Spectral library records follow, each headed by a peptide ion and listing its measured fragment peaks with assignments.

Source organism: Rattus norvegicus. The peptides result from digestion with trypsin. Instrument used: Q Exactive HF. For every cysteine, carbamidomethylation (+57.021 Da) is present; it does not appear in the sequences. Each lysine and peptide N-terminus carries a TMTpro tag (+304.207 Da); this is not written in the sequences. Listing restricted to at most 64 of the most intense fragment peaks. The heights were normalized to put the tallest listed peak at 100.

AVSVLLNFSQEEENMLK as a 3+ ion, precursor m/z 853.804
```text
[110.071 5]
[120.081 7] <imm(F)>
[136.076 2]
[169.134 2]
[175.119 2]
[217.137 1]
[230.170 3]
[232.177 1]
[233.180 3]
[248.194 1]
[305.214 7] <whole tag>
[307.202 1]
[323.225 2]
[348.257 12] <a1>
[366.267 1]
[376.252 2] <b1>
[388.288 1]
[390.304 10]
[418.299 40]
[446.233 1]
[451.320 13] <y1>
[475.320 2] <b2>
[503.388 7]
[508.341 1]
[531.383 55]
[544.342 1] <b3-H2O>
[562.353 4] <b3>
[564.404 7] <y2>
[611.424 2]
[616.472 6]
[643.410 2] <b4-H2O>
[644.467 100]
[656.415 1]
[661.421 11] <b4>
[680.414 1]
[695.445 2] <y3>
[697.530 2]
[713.525 1]
[741.520 18]
[774.505 16] <b5>
[809.488 3] <y4>
[826.609 12]
[887.589 6] <b6>
[939.537 1]
[1001.631 4] <b7>
[1009.506 1]
[1067.574 1] <y6>
[1148.701 3] <b8>
[1349.708 1]
[1468.868 2]
[1493.860 1]
[1546.908 3]
[1550.922 4]
[1573.813 1]
[1708.042 6]
```
Estimated probability: 0.99

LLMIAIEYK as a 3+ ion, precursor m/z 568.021
```text
[110.071 1]
[120.081 4]
[136.076 12] <imm(Y)>
[157.133 7] <int IA-CO>
[169.134 1]
[185.128 3] <int IA>
[215.139 4] <int IE-CO>
[230.170 4]
[233.180 2]
[243.134 4] <int IE>
[247.108 5]
[265.118 2]
[280.166 2]
[305.214 5] <whole tag>
[388.288 2]
[390.303 3] <a1>
[418.298 12] <b1>
[451.320 41] <y1>
[503.387 1] <a2>
[531.382 36] <b2>
[564.403 2]
[614.383 45] <y2>
[634.428 4] <a3>
[661.421 1]
[662.423 100] <b3>
[725.415 7] <y3-H2O>
[743.426 26] <y3>
[747.512 4] <a4>
[775.506 46] <b4>
[818.550 2] <a5>
[846.543 53] <b5>
[856.509 7] <y4>
[927.545 3] <y5>
[959.628 3] <b6>
[1088.671 2] <b7>
```
Estimated probability: 0.99

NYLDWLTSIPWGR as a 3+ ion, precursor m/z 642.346
```text
[125.071 2]
[136.076 5] <imm(Y)>
[158.092 1] <y1-NH3>
[159.092 63] <imm(W)>
[170.060 1]
[171.076 1]
[175.119 5] <y1>
[187.086 4]
[215.139 1] <int LT>
[229.118 2] <int LD>
[230.170 1]
[232.140 3] <y2>
[256.144 5] <int PW-CO>
[266.150 2]
[272.176 2]
[274.118 4] <int DW-CO>
[284.103 2]
[284.139 8] <int PW>
[284.160 3]
[302.113 3] <int DW>
[305.214 1] <whole tag>
[341.161 2] <int PWG>
[358.187 2]
[384.166 1]
[401.193 3] <y3-NH3>
[418.219 3] <y3>
[419.257 13] <b1>
[455.240 3]
[497.261 2] <y4-H2O>
[498.246 12] <y4-NH3>
[498.758 2]
[515.272 58] <y4>
[554.326 6] <a2>
[581.318 1]
[582.320 27] <b2>
[628.356 8] <y5>
[667.410 2] <a3>
[695.404 16] <b3>
[712.429 1]
[715.388 23] <y6>
[772.409 3]
[793.405 2] <b4-NH3>
[798.424 2] <y7-H2O>
[809.428 6]
[810.431 100] <b4>
[816.435 58] <y7>
[826.421 1]
[867.452 3]
[879.452 2]
[911.509 3] <y8-H2O>
[929.520 14] <y8>
[952.537 2]
[968.515 8] <a5>
[980.537 4]
[995.508 1]
[996.511 20] <b5>
[1097.587 2] <y9-H2O>
[1109.595 2] <b6>
[1115.599 4] <y9>
[1212.615 2] <y10-H2O>
[1230.627 4] <y10>
[1261.652 1]
[1279.667 1] <b8-H2O>
```
Estimated probability: 0.99